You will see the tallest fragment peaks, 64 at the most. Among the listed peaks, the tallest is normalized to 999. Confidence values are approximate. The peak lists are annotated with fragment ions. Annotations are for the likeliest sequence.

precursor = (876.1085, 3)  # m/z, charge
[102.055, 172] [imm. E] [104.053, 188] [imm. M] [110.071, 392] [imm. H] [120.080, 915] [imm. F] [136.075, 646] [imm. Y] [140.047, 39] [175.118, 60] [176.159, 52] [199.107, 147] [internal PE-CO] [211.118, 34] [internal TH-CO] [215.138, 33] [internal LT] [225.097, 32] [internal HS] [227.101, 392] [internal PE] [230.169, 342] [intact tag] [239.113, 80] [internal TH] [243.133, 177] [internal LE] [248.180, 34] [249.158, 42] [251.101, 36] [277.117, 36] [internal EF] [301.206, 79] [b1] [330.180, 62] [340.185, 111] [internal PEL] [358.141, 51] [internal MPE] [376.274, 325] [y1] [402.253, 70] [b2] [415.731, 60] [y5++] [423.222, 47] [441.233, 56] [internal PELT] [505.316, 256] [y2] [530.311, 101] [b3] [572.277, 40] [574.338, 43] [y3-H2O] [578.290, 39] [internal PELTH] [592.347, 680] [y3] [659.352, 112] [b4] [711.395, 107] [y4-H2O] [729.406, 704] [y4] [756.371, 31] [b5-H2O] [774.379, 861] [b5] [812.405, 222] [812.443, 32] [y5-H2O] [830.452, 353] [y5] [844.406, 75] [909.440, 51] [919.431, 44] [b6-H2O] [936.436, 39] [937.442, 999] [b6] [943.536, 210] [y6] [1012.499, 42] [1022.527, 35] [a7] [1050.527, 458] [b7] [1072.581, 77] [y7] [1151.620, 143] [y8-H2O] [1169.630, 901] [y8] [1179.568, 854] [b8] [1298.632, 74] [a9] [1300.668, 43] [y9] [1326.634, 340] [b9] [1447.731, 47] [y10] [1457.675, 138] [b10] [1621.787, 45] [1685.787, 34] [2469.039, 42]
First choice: (+229.16)-ATQEDYLEFMPELTHSEK(+229.16)
P(correct): 99%
Intensity explained: 93%; Bond coverage: 17 of 17; Protein: Sestrin (NEMVEDRAFT_v1g188161, A7SCG7); Residues: 498-515; Protein's organism: Nematostella vectensis; Observed mass: 2625.304 Da; Order taken from the database: none

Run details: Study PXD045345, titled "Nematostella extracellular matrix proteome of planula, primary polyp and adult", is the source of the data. Sample species: Nematostella vectensis. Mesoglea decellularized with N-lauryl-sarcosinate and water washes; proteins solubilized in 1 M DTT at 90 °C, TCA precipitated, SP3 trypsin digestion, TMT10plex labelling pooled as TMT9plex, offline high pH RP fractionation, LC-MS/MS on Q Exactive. Recorded for this sample: material: decellularized mesoglea (extracellular matrix). Protease used: trypsin. Data acquired on Q Exactive.